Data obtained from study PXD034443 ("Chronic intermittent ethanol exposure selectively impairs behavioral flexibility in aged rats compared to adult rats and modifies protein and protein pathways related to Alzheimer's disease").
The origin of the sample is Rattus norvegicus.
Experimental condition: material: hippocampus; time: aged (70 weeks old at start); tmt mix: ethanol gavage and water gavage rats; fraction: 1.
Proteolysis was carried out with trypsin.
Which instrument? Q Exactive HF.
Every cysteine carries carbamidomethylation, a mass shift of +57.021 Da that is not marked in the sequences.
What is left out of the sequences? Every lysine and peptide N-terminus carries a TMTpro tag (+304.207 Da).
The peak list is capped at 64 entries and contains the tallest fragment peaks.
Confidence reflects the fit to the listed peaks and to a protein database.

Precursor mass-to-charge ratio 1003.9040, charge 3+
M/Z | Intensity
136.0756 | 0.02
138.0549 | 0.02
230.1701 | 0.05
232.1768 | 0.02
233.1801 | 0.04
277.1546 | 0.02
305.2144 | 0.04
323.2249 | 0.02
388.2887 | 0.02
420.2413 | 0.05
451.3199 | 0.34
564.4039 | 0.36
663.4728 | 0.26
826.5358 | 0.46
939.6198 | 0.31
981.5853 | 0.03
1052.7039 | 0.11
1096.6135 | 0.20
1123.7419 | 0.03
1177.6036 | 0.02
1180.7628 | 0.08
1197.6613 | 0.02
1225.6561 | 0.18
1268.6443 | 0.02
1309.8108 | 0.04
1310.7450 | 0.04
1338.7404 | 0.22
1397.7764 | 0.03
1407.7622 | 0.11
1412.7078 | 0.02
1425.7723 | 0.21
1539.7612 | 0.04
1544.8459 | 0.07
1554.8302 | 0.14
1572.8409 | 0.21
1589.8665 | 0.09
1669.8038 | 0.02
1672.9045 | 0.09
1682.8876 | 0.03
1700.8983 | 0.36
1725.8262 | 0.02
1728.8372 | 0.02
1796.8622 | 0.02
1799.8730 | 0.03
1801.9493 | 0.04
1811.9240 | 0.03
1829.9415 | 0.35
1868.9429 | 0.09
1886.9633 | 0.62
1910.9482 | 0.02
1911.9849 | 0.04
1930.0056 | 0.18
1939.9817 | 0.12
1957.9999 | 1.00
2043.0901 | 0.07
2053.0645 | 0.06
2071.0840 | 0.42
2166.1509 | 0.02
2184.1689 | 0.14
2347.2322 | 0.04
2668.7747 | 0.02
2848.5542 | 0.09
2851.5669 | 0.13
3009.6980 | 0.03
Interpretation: DKEDELSFQEGAIIYVIK
Assignment confidence: 99%
PTMs: only the fixed ones
Calculated monoisotopic mass: 3008.6892 Da
Mass error: +0.3 ppm
Cleavages seen: 16 of 17
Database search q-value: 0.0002
Organism: Rattus norvegicus
Order not fixed by the main ion series: K2-E3
Explained peaks:
1957.9999,b(12)
1886.9633,b(11)
826.5358,y(4)
2071.0840,b(13)
1700.8983,b(9)
564.4039,y(2)
1829.9415,b(10)
451.3199,y(1)
939.6198,y(5)
663.4728,y(3)
1338.7404,b(6)
1572.8409,b(8)
1425.7723,b(7)
1096.6135,b(4)
1930.0056,a(12)
1225.6561,b(5)
2184.1689,b(14)
1554.8302,b(8)-H2O
1939.9817,b(12)-H2O
1407.7622,b(7)-H2O
1052.7039,y(6)
1672.9045,a(9)
1868.9429,b(11)-H2O
1180.7628,y(8)
2043.0901,a(13)
1544.8459,a(8)
2053.0645,b(13)-H2O
420.2413,b(1)
1801.9493,a(10)
305.2144,intact tag
1309.8108,y(9)
1310.7450,a(6)
2347.2322,b(15)
1811.9240,b(10)-H2O
1397.7764,a(7)
1123.7419,y(7)
3009.6980,p
981.5853,b(3)
1682.8876,b(9)-H2O
136.0756,imm. Y
1197.6613,a(5)
2166.1509,b(14)-H2O
277.1546,int(IY)